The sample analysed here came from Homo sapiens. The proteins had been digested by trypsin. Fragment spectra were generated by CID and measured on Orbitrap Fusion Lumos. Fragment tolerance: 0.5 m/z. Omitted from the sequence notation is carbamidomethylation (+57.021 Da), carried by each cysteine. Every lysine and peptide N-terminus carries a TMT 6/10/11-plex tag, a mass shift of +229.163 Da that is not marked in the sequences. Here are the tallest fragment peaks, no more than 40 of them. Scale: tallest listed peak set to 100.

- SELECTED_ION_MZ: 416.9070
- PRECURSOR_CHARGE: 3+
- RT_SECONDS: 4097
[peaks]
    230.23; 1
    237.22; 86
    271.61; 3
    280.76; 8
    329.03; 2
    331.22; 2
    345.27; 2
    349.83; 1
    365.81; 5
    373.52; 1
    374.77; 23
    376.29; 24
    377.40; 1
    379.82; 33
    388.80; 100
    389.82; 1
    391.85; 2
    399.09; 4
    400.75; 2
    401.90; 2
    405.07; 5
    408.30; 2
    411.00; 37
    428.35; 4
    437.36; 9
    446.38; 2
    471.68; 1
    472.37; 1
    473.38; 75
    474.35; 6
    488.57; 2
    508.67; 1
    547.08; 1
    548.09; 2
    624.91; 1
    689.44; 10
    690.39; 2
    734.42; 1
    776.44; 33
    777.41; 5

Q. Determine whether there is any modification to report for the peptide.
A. The answer is no.

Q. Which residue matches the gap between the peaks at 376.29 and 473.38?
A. Observed difference: 97.09. Matching residue: proline (P). Residue mass: 97.05.

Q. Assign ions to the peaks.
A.
- y1, 376.29
- y2, 473.38
- y2++, 237.22
- b5, 776.44
- b5++, 388.80
- b6++, 437.36
- b5-H2O++, 379.82
- b6-H2O++, 428.35
- y3++ or b3++, 280.76
- y4 or b4, 689.44
- parent-H2O+++, 411.00
- y1 13C, 377.40
- y2 13C, 474.35
- b5 13C, 777.41

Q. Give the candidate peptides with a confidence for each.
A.
1) MAQESPK, 90%

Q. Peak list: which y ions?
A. y1 and y2.

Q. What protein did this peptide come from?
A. Arfaptin-1 (ARFIP1, P53367), residues 1 to 7.

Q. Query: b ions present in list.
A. b5 and b6.